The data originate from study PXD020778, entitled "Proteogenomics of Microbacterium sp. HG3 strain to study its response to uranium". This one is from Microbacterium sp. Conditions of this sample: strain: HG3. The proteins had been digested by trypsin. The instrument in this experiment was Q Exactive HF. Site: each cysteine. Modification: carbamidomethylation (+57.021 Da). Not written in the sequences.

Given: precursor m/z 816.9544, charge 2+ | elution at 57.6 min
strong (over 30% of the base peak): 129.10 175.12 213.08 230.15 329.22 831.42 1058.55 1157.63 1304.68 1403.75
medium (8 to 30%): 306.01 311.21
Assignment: TKVFVNLPTTDLER - high, 90%
Elemental formula: C73H121N19O23
Precursor mass error: +3.7 ppm
Share of listed intensity explained: 81%
Stretches of unproven order: T1-K2, N6-L7, P8-E13
Explained peaks: y7 at 831.42, y11 at 1304.68, b2 at 230.15, y9 at 1058.55, y12 at 1403.75, y1 at 175.12, y10 at 1157.63, b3 at 329.22, b3-H2O at 311.21